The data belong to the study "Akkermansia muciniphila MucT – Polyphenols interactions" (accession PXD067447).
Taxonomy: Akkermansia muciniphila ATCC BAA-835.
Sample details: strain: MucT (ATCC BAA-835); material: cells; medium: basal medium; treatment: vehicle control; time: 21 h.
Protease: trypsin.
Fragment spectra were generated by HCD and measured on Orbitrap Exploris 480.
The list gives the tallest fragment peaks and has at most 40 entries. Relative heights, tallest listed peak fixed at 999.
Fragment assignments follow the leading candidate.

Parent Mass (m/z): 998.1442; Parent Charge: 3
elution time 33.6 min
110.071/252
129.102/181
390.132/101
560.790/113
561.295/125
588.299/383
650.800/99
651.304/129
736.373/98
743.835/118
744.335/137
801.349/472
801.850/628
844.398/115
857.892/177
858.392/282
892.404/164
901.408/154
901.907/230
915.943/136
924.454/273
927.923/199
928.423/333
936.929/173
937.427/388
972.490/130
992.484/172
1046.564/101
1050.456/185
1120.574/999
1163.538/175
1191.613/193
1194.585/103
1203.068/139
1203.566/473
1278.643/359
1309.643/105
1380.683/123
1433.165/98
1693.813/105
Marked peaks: 736.373 -> y6, 924.454 -> y8 +ST, 1120.574 -> y10 +PV, 560.790 -> y10²⁺, 1191.613 -> y11 +A, 1278.643 -> y12 +S, 1203.068 -> y22²⁺, 588.299 -> b6, 1050.456 -> b10, 1163.538 -> b11 +L, 650.800 -> b12²⁺ +H, 743.835 -> b14²⁺ +GE, 801.349 -> b15²⁺ +D, 857.892 -> b16²⁺ +I, 901.408 -> b17²⁺ +S, 936.929 -> b18²⁺ +A, 892.404 -> b17-H2O²⁺, 927.923 -> b18-H2O²⁺, 110.071 -> imm(H), 561.295 -> y10²⁺ iso1, 651.304 -> b12²⁺ iso1, 744.335 -> b14²⁺ iso1, 801.850 -> b15²⁺ iso1, 858.392 -> b16²⁺ iso1, 901.907 -> b17²⁺ iso1, 928.423 -> b18-H2O²⁺ iso1
Proposed sequence: KGDSSLPFCDLHGEDISAPVSTFTAQNR, 0.90
Formula: C128H198N36O45S | Matched intensity: 74% | Bonds covered: 11 of 27 | From protein: Glycosyl transferase family 51 (Amuc_2122, B2UPQ3) | Protein positions: 722-749 | Observed mass: 2991.411 Da